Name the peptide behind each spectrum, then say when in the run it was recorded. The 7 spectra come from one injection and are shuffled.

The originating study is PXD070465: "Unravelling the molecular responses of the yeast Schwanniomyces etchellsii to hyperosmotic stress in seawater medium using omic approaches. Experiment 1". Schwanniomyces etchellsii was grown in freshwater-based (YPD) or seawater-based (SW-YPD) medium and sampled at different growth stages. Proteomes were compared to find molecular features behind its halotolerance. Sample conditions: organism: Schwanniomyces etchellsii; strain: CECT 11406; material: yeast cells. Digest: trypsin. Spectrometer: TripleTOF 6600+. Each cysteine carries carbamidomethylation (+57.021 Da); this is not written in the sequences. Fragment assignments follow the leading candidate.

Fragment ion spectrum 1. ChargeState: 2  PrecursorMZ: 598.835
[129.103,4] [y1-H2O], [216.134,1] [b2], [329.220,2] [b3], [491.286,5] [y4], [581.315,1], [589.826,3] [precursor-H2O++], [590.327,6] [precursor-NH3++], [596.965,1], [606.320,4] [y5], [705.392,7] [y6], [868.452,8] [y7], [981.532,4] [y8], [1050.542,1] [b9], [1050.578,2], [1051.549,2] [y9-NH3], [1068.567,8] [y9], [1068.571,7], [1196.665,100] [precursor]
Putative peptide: KSLYVDTSRK
Posterior probability: 99%
Retention time: 5.3 min

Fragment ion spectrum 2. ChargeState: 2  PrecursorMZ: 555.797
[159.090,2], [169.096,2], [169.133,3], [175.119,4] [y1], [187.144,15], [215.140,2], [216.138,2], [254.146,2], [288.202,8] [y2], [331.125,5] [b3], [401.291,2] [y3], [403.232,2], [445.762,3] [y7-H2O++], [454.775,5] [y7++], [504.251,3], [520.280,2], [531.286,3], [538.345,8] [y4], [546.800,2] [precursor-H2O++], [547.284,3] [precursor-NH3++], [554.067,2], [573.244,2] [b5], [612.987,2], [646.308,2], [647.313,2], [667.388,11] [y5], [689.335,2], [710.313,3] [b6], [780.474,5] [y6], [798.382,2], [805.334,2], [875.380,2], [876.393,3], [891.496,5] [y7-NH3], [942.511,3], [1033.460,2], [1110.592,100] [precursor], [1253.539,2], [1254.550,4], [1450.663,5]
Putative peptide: SDQLEHILR
Posterior probability: 99%
Retention time: 15.8 min

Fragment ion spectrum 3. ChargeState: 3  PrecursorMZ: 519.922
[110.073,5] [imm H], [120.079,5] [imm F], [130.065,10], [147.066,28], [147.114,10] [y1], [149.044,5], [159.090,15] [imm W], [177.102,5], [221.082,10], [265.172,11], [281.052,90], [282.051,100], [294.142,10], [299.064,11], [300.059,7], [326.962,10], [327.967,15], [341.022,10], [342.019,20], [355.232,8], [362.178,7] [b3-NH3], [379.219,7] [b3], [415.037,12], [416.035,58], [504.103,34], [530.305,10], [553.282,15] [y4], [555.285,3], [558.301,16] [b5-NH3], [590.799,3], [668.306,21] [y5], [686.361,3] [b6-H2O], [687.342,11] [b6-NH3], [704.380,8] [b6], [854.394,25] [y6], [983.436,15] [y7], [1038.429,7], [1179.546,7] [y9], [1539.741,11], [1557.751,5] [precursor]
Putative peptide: QLHPVEWDCFVK
Posterior probability: 99%
Retention time: 24.2 min

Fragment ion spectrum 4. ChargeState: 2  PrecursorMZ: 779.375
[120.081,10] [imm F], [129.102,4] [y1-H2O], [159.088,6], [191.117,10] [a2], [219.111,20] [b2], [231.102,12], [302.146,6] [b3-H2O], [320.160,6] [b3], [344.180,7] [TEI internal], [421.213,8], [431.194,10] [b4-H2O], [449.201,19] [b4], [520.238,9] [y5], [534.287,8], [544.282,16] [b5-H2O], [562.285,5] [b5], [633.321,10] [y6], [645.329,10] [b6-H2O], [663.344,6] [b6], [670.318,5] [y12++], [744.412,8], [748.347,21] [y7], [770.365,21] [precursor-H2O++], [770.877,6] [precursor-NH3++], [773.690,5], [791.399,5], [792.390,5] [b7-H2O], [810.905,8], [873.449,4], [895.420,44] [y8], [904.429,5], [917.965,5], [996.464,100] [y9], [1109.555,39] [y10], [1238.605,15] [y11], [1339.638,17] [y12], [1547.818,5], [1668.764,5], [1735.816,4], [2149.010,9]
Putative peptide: FATEITFDLNDGSK
Posterior probability: 99%
Retention time: 26.2 min

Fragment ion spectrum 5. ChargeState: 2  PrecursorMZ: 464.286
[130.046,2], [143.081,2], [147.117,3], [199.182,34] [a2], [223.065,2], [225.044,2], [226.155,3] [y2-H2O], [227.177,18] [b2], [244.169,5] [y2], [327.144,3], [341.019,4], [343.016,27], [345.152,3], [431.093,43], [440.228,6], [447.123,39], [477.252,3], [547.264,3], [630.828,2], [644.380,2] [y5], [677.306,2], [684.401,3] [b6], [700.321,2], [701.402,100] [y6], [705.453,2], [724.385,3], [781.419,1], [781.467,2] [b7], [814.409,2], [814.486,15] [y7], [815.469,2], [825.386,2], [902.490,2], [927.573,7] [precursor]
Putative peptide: LIGWTIPK
Posterior probability: 90%
Competing matches: IIGWTLPK, 10%
Retention time: 24.9 min

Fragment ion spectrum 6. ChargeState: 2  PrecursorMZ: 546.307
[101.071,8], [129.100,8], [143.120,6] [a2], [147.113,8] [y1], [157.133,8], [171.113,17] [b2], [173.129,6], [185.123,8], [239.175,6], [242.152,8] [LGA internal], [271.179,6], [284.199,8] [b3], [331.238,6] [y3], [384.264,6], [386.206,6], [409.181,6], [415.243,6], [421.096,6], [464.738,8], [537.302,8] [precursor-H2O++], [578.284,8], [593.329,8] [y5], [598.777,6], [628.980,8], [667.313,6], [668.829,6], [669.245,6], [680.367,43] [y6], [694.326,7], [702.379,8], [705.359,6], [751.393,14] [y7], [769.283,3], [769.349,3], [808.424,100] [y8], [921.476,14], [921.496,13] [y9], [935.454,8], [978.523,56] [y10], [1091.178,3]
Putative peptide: LGLGASFDALK
Posterior probability: 99%
Retention time: 25.4 min

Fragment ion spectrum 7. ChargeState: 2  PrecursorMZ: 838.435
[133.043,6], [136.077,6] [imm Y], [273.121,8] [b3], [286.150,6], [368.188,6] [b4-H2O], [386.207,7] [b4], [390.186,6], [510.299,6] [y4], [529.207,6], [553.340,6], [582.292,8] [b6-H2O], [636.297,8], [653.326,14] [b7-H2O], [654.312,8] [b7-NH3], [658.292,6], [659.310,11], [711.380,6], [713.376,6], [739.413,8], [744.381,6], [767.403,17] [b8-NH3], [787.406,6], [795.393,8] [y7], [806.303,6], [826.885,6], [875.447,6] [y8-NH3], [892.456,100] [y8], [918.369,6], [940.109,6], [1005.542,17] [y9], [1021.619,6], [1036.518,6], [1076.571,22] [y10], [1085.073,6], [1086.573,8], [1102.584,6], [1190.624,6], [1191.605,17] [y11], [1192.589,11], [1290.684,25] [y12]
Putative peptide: ANSIVDALPGNNYLSK
Posterior probability: 99%
Retention time: 24.9 min